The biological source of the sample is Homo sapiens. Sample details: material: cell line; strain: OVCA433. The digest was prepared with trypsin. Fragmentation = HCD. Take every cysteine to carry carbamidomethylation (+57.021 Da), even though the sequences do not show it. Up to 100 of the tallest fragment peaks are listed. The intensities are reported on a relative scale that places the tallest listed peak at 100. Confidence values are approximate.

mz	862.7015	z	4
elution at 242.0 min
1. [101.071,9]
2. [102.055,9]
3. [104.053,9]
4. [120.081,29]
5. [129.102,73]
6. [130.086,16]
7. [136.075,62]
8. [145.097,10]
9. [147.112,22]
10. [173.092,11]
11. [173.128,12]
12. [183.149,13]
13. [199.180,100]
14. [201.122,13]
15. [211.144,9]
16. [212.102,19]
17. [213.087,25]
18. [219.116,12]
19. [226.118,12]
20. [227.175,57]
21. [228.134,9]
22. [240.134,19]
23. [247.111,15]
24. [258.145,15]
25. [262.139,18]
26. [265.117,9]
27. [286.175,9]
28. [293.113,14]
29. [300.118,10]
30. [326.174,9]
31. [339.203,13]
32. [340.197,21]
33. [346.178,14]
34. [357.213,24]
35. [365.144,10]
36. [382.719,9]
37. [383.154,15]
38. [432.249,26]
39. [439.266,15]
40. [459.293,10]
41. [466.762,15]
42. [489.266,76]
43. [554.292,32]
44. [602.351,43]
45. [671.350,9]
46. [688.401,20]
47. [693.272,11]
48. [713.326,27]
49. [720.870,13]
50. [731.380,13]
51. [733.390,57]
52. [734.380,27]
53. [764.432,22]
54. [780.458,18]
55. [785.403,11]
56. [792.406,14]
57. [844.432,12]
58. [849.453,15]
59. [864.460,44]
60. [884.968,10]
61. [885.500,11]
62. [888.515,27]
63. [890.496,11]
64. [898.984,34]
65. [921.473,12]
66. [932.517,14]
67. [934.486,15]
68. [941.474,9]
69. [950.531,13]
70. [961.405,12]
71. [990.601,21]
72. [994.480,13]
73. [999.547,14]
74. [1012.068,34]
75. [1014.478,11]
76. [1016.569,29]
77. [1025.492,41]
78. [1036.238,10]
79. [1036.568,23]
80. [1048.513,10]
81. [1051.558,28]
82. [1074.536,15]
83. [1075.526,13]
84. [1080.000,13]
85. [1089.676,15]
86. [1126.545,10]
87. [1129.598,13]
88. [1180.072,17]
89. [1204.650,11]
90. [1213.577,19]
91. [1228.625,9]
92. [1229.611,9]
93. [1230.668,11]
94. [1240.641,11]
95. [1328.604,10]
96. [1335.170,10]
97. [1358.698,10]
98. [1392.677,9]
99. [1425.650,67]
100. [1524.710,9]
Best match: ILPNKVDPLVSLMM[Oxidation]VEKVPDSTYEMIGGLDK, probability 80%; or ILPNKVDPLVSLM[Oxidation]MVEKVPDSTYEMIGGLDK, probability 20%
Protein: 26S proteasome regulatory subunit 8 (PSMC5, P62195)
Position in protein: 126-156
Organism: Homo sapiens
Precursor neutral mass: 3446.777 Da
Fragment ions, taking the likeliest candidate:
102.055: E immonium
104.053: M immonium
129.102: y1-H2O
130.086: y1-NH3
136.075: Y immonium
147.112: y1
173.128: internal-SL-CO
183.149: internal-LP-CO
199.180: a2
201.122: internal-SL
211.144: internal-LP
212.102: internal-PN
213.087: internal-DP
219.116: internal-M[Oxidation]V-CO
227.175: b2
228.134: internal-IGG
240.134: internal-EK-H2O
247.111: internal-M[Oxidation]V
258.145: internal-EK
262.139: y2
265.117: internal-TY
293.113: internal-YE
300.118: internal-PDS
340.197: internal-PNK
357.213: y3-H2O
432.249: y4
439.266: b8++
489.266: y5
554.292: internal-PNKVD
602.351: y6
693.272: internal-PDSTYE
713.326: y13++
733.390: y7
780.458: b7
844.432: y8-H2O
990.601: b9
1012.068: b18++
1014.478: y18++
1025.492: y9
1074.536: y29+++
1080.000: y19++
1089.676: b10
1126.545: y10
1180.072: y21++
1213.577: y11
1229.611: y22++
1328.604: y12
1425.650: y13
1524.710: y14